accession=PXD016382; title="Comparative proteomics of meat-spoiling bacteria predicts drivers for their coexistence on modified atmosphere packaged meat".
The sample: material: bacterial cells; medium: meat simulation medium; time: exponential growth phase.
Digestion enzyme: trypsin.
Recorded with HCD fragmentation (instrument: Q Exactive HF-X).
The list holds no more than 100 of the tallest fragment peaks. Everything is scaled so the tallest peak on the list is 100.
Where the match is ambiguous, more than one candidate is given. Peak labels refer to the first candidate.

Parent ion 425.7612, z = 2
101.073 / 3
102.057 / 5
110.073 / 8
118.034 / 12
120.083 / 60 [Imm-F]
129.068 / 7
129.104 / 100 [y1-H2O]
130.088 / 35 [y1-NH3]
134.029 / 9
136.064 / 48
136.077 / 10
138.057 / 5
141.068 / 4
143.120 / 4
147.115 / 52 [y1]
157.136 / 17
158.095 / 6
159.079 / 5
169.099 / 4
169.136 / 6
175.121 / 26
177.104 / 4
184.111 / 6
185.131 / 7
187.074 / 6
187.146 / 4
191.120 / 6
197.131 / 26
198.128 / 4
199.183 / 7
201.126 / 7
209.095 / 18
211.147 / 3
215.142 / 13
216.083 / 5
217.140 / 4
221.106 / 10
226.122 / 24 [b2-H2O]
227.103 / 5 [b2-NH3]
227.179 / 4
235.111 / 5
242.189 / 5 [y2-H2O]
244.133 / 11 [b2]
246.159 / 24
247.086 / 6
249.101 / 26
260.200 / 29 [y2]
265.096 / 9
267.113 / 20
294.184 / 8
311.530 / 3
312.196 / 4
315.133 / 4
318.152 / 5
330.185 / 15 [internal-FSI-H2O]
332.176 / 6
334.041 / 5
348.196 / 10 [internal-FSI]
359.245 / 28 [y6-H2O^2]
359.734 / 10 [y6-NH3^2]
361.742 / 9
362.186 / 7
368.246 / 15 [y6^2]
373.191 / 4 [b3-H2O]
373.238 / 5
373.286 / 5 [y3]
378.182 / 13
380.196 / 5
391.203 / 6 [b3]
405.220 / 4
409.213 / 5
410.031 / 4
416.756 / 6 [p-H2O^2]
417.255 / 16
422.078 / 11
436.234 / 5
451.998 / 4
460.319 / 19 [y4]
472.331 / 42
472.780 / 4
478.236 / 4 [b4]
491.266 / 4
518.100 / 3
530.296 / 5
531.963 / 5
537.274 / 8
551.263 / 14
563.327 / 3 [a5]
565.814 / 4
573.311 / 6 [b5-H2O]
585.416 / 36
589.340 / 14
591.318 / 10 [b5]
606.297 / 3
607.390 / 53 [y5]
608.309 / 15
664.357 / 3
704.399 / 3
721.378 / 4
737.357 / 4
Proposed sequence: DKFSILK
ID confidence: 0.99
Also possible: -
Molecular formula: C40H67N9O11
Share of listed intensity explained: 42%
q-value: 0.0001
Neutral mass: 849.508 Da
Residues whose order the peaks leave open: none